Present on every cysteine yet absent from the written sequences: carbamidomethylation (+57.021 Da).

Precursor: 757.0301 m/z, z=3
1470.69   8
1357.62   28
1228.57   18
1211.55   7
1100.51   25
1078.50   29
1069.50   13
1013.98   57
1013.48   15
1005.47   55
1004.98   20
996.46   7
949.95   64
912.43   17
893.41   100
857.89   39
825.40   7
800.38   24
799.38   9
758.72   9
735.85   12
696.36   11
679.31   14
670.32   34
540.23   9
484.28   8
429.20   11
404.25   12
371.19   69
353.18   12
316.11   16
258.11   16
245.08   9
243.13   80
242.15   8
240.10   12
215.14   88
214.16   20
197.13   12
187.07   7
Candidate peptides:
* IEQIADEIEQSTSEYEKEK	99%
Modifications: none; Molecular formula: C96H153N23O40; Monoisotopic mass: 2268.0645 Da; Precursor mass error: +1.7 ppm; Explained intensity: 94%; Backbone bonds with an ion: 15 of 18; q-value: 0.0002; From protein: Heat shock protein 60 (WBGene00115030, A0A8R1YK42); Neutral mass: 2268.068 Da; Order not shown by the fragments: Y15-E16, K17-K19
Ions assigned: {"187.07": "AD internal", "214.16": "QI-CO internal", "215.14": "a2", "240.10": "EQ-H2O internal", "242.15": "QI internal", "243.13": "b2", "245.08": "DE internal", "258.11": "EQ internal", "316.11": "ADE internal", "353.18": "b3-H2O", "371.19": "b3", "404.25": "y3", "429.20": "IADE internal", "484.28": "b4", "679.31": "y11++", "696.36": "y5", "735.85": "y12++", "799.38": "b7", "800.38": "y13++", "825.40": "y6", "857.89": "y14++", "893.41": "y15++", "912.43": "y7", "949.95": "y16++", "996.46": "y8-NH3", "1004.98": "y17-H2O++", "1005.47": "y17-NH3++", "1013.48": "y8", "1013.98": "y17++", "1069.50": "y18-H2O++", "1078.50": "y18++", "1100.51": "y9", "1211.55": "y10-NH3", "1228.57": "y10", "1357.62": "y11", "1470.69": "y12"}

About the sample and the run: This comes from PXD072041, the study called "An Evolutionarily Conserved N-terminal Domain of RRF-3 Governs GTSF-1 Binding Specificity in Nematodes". Species in the dataset: Caenorhabditis briggsae and Pristionchus pacificus. Sample details: material: whole animals (gravid adults); genotype: wild type; treatment: IgG control (rabbit IgG); time: adult; extract: immunoprecipitation. The digest was prepared with trypsin. Instrument: Q Exactive Plus, HCD.